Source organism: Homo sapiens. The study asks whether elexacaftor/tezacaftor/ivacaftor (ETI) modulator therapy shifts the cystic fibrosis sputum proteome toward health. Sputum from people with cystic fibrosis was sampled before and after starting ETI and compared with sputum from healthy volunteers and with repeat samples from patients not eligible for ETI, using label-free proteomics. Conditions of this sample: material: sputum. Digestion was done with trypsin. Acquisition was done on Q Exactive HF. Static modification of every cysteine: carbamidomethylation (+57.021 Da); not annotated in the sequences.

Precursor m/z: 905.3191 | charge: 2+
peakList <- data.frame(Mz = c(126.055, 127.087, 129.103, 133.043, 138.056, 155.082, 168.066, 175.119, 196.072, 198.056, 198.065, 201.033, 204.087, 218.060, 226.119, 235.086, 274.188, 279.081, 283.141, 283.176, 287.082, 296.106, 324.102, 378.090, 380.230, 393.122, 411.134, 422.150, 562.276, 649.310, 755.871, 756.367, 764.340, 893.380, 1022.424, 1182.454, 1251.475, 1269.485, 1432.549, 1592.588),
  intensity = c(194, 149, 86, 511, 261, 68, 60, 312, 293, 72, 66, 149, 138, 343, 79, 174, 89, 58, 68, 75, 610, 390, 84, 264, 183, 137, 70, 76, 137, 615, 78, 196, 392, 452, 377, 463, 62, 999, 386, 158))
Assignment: GCCYSCEEDSCQVR
Estimated probability: 99%
Alternative assignments: none in contention
Elemental formula: C67H104N22O29S4
Calculated mass: 1808.6222 Da
Error: +0.8 ppm
Explained intensity: 67%
Protein: Mucin-5B (MUC5B, Q9HC84)
Organism: Homo sapiens
Observed mass: 1808.624 Da
Peptide ends: one end was not made by the enzyme
Order not fixed by the main ion series: G1-C2, C11-Q12
Assignments: y1 175.119 | y2 274.188 | y4 562.276 | y5 649.310 | y6 764.340 | y7 893.380 | y8 1022.424 | y9 1182.454 | y10 1269.485 | y11 1432.549 | y12 1592.588 | b2 218.060 | b3 378.090 | y10-H2O 1251.475 | CY-CO internal 296.106 | CY internal 324.102 | CYS-H2O internal 393.122 | CYS internal 411.134 | immonium C(cam) 133.043